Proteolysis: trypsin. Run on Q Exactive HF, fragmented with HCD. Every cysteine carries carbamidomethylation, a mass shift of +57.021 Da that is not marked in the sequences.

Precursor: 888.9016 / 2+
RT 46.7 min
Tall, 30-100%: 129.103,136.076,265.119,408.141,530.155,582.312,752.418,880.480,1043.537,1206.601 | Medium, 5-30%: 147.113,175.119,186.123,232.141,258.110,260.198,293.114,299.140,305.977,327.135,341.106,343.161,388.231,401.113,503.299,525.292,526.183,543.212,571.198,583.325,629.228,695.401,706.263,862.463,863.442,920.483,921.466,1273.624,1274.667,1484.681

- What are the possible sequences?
  YEDYYYQGIGHGVGR
Confidence: 0.99

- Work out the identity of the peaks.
  Imm-Y at 136.076, y1 at 175.119, y2 at 232.141, a2 at 265.119, b2 at 293.114, internal YY-CO at 299.140, internal YY at 327.135, y4 at 388.231, b3 at 408.141, y5 at 525.292, a4 at 543.212, b4 at 571.198, y6 at 582.312, y7 at 695.401, y8 at 752.418, y9-NH3 at 863.442, y9 at 880.480, y10 at 1043.537, y11 at 1206.601, y13 at 1484.681

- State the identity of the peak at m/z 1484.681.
  m/z 1484.681: y13, the last 13 residues (DYYYQGIGHGVGR), charge 1+.

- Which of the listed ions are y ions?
  y1, y2, y4, y5, y6, y7, y8, y9, y10, y11 and y13.

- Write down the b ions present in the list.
  b2, b3 and b4.

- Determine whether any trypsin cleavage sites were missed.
  It has none.